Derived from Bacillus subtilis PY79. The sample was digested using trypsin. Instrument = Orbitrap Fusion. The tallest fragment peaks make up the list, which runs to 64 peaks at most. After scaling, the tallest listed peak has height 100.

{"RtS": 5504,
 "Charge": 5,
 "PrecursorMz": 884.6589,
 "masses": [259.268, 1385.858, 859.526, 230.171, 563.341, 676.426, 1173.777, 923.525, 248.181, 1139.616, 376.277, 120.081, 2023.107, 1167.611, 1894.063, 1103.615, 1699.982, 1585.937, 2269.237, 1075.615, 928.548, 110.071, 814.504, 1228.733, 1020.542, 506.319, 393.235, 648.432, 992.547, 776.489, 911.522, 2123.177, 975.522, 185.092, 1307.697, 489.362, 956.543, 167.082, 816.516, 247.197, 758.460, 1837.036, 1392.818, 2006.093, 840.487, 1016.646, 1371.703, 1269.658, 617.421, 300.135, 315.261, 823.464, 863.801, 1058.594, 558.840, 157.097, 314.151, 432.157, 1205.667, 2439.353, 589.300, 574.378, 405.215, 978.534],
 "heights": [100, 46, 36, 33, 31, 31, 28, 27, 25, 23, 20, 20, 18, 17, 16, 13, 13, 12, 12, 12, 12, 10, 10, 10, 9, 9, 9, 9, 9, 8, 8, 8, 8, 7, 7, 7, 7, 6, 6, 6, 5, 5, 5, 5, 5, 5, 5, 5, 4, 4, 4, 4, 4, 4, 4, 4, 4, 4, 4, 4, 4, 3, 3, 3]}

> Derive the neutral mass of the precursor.
Using (m/z − 1.00728) × 5, the mass is 4418.258 Da.

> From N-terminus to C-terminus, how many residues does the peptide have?
A total of 33 residues.

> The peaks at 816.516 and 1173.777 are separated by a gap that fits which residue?
Gap 357.261: lysine (K) with a TMT 6/10/11-plex tag, residue mass 357.258.

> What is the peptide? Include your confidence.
{"[+229.1629]-YIGIM[+15.9949]M[+15.9949]NFFGVPSFDGIFVEGHNAEPDK[+229.1629]AQQIK[+229.1629]": 0.99}

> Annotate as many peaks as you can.
376.28 is y1 | 489.36 is y2 | 617.42 is y3 | 816.52 is y5 | 1173.78 is y6 | 1385.86 is y8 | 1585.94 is y10 | 1699.98 is y11 | 1837.04 is y12 | 1894.06 is y13 | 2023.11 is y14 | 2269.24 is y16 | 2439.35 is y18 | 393.24 is b1 | 506.32 is b2 | 563.34 is b3 | 676.43 is b4 | 823.46 is b5 | 2006.09 is y14-NH3 | 1020.54 is b7-CH4SO | 1167.61 is b8-CH4SO | 1371.70 is b10-CH4SO | 648.43 is a4 | 110.07 is imm. H | 120.08 is imm. F | 230.17 is tag ion

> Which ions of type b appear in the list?
b1, b2, b3, b4 and b5.

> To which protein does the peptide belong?
FMN-dependent NADH:quinone oxidoreductase 2 (azoR2, O32224), residues 165 to 197.